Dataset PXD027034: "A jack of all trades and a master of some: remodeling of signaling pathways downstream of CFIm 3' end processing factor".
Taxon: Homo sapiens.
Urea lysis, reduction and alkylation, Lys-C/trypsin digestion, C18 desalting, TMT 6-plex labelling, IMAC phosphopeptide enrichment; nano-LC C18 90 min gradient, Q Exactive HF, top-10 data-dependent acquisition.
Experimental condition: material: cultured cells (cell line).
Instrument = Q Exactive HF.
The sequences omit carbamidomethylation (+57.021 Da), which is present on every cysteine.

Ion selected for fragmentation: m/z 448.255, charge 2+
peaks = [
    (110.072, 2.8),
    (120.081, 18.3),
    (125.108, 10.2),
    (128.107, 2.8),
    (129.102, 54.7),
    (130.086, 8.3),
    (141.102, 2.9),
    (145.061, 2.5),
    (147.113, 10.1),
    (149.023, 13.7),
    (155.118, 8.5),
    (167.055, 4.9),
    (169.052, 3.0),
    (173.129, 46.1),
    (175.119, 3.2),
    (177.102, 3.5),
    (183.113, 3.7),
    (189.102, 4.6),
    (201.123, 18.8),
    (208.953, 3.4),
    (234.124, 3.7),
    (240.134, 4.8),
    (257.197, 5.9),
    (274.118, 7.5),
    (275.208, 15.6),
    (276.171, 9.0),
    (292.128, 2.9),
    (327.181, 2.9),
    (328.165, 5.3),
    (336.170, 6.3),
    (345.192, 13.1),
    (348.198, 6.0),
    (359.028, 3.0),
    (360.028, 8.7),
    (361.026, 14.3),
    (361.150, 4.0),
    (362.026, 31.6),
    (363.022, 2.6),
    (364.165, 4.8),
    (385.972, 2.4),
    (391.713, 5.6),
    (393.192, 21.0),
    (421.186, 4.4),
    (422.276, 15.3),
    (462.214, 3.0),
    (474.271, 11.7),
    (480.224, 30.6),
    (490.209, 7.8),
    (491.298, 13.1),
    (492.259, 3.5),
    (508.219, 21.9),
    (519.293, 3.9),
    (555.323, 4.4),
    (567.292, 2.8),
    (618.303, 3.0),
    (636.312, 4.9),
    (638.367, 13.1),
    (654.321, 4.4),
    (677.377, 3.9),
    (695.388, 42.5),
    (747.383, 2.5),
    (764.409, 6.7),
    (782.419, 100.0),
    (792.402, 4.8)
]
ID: ILNS[Phospho]LKK
Confidence in the match: very strong
Calculated monoisotopic mass: 894.4940 Da
Matched intensity: 37%
Bonds covered: 4 of 6
Source protein: Probable ATP-dependent RNA helicase DDX46 (DDX46, Q7L014)
Residues: 383-389
Precursor neutral mass: 894.495 Da
Matched peaks: 129.102 [y1-H2O] | 130.086 [y1-NH3] | 147.113 [y1] | 257.197 [y2-H2O] | 275.208 [y2] | 391.713 [y6++] | 480.224 [a4] | 490.209 [b4-H2O] | 508.219 [b4] | 764.409 [y6-H2O] | 782.419 [y6]